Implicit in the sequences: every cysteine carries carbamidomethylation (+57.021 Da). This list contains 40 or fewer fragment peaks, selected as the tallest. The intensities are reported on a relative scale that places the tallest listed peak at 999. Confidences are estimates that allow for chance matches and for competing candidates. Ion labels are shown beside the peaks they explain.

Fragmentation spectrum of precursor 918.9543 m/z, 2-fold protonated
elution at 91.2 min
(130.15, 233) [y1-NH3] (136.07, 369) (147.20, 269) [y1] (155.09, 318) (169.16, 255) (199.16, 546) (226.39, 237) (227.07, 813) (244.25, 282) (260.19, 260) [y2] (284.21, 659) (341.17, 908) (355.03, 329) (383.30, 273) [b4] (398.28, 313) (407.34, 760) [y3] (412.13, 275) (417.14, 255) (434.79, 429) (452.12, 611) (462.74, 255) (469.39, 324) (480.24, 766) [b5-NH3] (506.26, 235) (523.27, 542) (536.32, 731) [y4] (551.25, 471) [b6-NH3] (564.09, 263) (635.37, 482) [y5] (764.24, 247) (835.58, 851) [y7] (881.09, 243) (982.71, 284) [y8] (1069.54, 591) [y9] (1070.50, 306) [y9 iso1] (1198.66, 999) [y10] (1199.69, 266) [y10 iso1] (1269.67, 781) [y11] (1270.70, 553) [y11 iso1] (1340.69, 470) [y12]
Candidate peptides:
#1 VGPENAAESFAEVEFIK, very high, 99%
PTMs: none | Monoisotopic mass: 1835.8941 Da | Precursor error: -0.1 ppm | From protein: 3-hydroxyacyl-CoA dehydrogenase (MSMEG_5720, A0R465)

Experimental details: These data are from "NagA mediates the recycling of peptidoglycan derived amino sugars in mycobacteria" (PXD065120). Taxon: Mycolicibacterium smegmatis. Sample details: material: whole cells; medium: Middlebrook 7H9; time: mid-exponential phase (OD600 0.8); genotype: wild type. The proteins had been digested by trypsin. The instrument used was Orbitrap Fusion. Expect fragment mass errors of up to 0.5 m/z.